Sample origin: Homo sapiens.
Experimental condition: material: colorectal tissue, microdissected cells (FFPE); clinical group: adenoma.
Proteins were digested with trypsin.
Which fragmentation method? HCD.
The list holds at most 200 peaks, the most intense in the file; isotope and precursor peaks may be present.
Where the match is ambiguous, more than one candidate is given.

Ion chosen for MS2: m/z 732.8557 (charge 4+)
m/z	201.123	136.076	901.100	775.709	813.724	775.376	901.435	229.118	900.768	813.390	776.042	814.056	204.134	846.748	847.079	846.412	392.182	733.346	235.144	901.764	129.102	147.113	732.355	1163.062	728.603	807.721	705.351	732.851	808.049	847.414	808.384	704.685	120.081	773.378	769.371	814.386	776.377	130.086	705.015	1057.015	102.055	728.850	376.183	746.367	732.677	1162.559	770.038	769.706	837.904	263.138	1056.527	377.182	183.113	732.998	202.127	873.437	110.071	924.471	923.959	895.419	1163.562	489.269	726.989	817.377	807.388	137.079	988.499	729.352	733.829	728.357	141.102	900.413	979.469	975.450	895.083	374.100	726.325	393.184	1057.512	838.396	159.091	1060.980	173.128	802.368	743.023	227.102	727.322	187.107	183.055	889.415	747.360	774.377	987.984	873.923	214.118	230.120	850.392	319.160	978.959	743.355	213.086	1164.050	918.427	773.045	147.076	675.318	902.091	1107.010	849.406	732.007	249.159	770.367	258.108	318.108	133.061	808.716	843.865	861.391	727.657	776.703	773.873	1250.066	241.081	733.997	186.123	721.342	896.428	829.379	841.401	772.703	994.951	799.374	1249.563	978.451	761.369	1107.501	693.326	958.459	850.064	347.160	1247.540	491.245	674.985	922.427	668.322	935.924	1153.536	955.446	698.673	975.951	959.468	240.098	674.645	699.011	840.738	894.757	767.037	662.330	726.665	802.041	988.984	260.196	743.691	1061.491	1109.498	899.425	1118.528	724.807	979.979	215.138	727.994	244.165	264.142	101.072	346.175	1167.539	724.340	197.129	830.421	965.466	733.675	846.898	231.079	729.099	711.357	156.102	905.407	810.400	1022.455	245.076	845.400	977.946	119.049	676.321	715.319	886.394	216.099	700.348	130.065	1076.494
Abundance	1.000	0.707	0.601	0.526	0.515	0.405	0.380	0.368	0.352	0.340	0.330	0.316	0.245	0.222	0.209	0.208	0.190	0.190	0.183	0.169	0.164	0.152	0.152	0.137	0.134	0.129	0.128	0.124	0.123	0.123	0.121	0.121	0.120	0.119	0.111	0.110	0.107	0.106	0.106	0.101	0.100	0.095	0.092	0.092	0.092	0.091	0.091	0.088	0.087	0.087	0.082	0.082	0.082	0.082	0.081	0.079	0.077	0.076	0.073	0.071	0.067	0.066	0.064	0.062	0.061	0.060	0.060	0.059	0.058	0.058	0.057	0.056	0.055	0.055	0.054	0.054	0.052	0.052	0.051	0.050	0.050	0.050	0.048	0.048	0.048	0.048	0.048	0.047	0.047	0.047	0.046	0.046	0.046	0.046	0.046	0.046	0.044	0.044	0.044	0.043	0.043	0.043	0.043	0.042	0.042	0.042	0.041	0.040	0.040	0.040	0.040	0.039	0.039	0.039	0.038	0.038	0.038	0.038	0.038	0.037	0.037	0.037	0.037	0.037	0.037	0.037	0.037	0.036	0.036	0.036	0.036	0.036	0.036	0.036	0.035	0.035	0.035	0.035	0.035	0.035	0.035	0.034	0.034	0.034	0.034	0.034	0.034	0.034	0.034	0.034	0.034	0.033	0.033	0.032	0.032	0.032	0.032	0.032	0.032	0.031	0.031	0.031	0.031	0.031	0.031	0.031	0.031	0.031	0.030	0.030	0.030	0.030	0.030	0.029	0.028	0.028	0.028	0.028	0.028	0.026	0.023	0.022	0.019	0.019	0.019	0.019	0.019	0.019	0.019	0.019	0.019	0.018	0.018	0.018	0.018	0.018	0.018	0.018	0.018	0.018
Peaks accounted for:
101.072: Q immonium
102.055: E immonium
110.071: H immonium
129.102: y1-H2O
130.086: y1-NH3
136.076: Y immonium
137.079: Y immonium 13C
147.113: y1
186.123: y2-H2O
187.107: y2-NH3
197.129: int. LT-H2O
201.123: a2
202.127: a2 13C
204.134: y2
213.086: int. PN[Deamidated]
214.118: int. VN
215.138: int. LT
229.118: b2
230.120: b2 13C
235.144: int. YV-CO
240.098: int. QE-H2O
258.108: int. QE
263.138: int. YV
264.142: int. YV 13C
319.160: y3
376.183: y4
377.182: int. YVN
392.182: b3
393.184: b3 13C
489.269: y5
491.245: b4
704.685: y19+++
705.015: y19+++ 13C
705.351: y19+++ 13C2
728.357: b19+++
728.603: prec-NH3++++
728.850: prec-NH3++++ 13C
729.099: prec-NH3++++ 13C2
729.352: prec-NH3++++ 13C3
732.851: prec++++
743.023: y20+++
743.355: y20+++ 13C
743.691: y20+++ 13C2
746.367: y7
773.378: y14++
773.873: y14++ 13C
774.377: y14++ 13C2
775.376: y21+++
775.709: y21+++ 13C
776.042: y21+++ 13C2
776.377: y21+++ 13C3
813.390: y22+++
813.724: y22+++ 13C
814.056: y22+++ 13C2
814.386: y22+++ 13C3
817.377: b7
846.412: y23+++
846.748: y23+++ 13C
847.079: y23+++ 13C2
847.414: y23+++ 13C3
861.391: y8
873.437: y16++
900.768: y24+++
901.100: y24+++ 13C
901.435: y24+++ 13C2
901.764: y24+++ 13C3
923.959: y17++
987.984: y18++
1056.527: y19++
1162.559: y21++
1163.062: y21++ 13C
1163.562: y21++ 13C2
First choice: DLYVNPN[Deamidated]HQTSLGQERLTDQEIGDGK (prob. 75%); or DLYVNPNHQ[Deamidated]TSLGQERLTDQEIGDGK (prob. 15%); or DLYVN[Deamidated]PNHQTSLGQERLTDQEIGDGK (prob. 10%)
Too few site-determining ions to place the modification firmly.
Taxon: Homo sapiens
Measured neutral mass: 2927.394 Da